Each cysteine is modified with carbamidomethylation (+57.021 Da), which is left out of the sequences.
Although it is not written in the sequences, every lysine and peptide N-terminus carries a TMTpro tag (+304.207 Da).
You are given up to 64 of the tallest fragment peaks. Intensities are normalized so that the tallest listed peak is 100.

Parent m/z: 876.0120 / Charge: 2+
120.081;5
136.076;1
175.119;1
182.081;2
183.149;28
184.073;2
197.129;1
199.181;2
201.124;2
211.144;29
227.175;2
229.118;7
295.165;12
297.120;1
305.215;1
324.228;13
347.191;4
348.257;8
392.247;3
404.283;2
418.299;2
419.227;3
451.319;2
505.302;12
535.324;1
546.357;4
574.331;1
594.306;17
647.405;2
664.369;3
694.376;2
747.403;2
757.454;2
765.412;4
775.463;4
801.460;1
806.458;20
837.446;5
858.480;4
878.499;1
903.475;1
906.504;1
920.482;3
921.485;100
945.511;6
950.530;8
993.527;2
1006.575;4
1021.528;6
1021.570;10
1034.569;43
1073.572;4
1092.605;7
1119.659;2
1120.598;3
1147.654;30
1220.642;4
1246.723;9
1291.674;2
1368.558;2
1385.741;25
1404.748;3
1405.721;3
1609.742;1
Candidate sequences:
1. SSDVLDILVPILY 0.99
Modified residues: only the fixed ones; Formula: C76[13C]7H136N14[15N]2O24; Monoisotopic mass: 1750.0089 Da; Bond coverage: 9 of 12; Observed mass: 1750.009 Da
Labelled peaks:
mz,ion
136.076,Y immonium
182.081,y1+
183.149,int PI-CO
197.129,int VP
199.181,int IL-CO
201.124,int LD-CO
211.144,int PI
227.175,int IL
229.118,int LD
295.165,y2+
305.215,tag ion
324.228,int PIL
392.247,b1+
505.302,y4+
594.306,b3+
806.458,b5+
903.475,b6-H2O+
921.485,b6+
1006.575,a7+
1034.569,b7+
1119.659,a8+
1147.654,b8+
1246.723,b9+

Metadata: The specimen is from Rattus norvegicus. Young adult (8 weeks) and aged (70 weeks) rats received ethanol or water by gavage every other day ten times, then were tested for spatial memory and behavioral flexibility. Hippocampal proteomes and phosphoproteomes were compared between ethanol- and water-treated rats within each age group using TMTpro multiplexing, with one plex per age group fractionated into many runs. Experimental condition: material: hippocampus; time: aged (70 weeks old at start); tmt mix: ethanol gavage and water gavage rats; fraction: 9. Proteins were digested with trypsin. Instrument of acquisition: Q Exactive HF.